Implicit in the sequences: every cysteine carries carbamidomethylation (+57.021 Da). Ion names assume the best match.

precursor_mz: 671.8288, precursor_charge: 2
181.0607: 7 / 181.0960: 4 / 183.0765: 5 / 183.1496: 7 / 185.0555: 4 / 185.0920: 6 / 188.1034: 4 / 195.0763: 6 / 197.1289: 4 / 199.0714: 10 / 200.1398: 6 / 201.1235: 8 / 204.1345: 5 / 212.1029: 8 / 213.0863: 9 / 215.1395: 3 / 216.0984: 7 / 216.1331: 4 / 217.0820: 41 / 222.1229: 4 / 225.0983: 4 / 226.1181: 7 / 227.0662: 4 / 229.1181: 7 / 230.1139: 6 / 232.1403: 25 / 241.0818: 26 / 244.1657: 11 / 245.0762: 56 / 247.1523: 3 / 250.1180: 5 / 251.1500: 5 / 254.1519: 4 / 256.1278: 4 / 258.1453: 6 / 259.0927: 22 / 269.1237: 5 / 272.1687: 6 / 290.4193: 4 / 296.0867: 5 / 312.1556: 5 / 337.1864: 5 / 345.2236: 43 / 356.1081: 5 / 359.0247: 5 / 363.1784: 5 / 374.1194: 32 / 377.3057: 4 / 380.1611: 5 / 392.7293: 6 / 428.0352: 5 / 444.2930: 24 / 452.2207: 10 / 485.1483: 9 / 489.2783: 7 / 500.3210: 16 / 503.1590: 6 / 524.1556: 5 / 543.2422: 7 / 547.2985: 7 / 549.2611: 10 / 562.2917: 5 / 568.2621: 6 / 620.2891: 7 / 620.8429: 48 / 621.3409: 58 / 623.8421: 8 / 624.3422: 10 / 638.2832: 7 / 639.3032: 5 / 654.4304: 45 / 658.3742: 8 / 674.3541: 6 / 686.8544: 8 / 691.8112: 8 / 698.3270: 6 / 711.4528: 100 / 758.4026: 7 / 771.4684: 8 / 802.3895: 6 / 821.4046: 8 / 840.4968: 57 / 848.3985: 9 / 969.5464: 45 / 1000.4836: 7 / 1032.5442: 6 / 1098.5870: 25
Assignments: 232.1403 (y2), 345.2236 (y3), 444.2930 (y4), 654.4304 (y6), 711.4528 (y7), 840.4968 (y8), 969.5464 (y9), 1098.5870 (y10), 245.0762 (b2), 374.1194 (b3), 503.1590 (b4), 227.0662 (b2-18), 356.1081 (b3-18), 485.1483 (b4-18), 217.0820 (a2), 241.0818 (internal EE-18), 259.0927 (internal EE)
Top candidate: DEEEEGPIVLGR (0.99)
Chemical formula: C56H91N15O23
Bond coverage: 8 of 11
From protein: Probable ATP-dependent RNA helicase DDX27 (DDX27, Q96GQ7)
Residues: 27-38
Organism: Homo sapiens
Measured neutral mass: 1341.643 Da
Residues whose order the peaks leave open: D1-E2, P7-I8, G11-R12

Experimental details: The analysed material came from Homo sapiens. Conditions of this sample: material: colorectal cancer cell line; extract: HAMMOC phosphopeptide enrichment (TiO2); strain: DLD-1. Fragmentation mode: HCD.